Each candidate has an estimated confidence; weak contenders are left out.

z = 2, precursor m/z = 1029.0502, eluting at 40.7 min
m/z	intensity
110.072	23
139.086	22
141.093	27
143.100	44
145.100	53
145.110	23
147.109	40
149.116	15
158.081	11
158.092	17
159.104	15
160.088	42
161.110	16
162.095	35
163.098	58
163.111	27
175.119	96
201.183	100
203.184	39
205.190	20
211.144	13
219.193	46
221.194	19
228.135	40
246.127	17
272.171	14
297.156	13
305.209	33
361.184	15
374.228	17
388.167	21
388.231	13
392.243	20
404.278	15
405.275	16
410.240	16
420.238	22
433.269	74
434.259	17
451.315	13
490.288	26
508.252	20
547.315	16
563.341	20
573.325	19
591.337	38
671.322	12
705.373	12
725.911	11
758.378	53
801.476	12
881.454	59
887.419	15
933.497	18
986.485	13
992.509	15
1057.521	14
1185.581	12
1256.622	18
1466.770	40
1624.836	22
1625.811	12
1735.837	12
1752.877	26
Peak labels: 175.12 is y1+ | 388.23 is y3+ | 758.38 is y7+ | 887.42 is y8+ | 986.49 is y9+ | 1057.52 is y10+ | 1185.58 is y11+ | 1256.62 is y12+ | 1466.77 is y14+ | 1624.84 is y16+ | 433.27 is b1+ | 490.29 is b2+ | 591.34 is b3+ | 801.48 is b5+ | 158.09 is y1-NH3+ | 573.33 is b3-H2O+ | 405.28 is a1+ | 563.34 is a3+ | 410.24 is int(PLAQ)
First choice: (+304.21)-QGTPLAQAVEGPSENVR
Estimated confidence: 99%
PTMs: an iTRAQ 8-plex tag on the N-terminus
Formula: C80[13C]7H145N26[15N]O30
Share of listed intensity explained: 32%
Protein match: Cytochrome b-c1 complex subunit 1, mitochondrial (UQCRC1, P31930)
Specificity: one end was not made by the enzyme
Residues whose order the peaks leave open: P4-L5, G11-E14, N15-V16

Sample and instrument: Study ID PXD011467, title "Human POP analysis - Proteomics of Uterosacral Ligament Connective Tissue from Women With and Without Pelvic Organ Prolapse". Sampled organism(s): Homo sapiens. Conditions of this sample: material: uterosacral ligament connective tissue. The peptides come from proteins digested with trypsin. MS instrument: Q Exactive.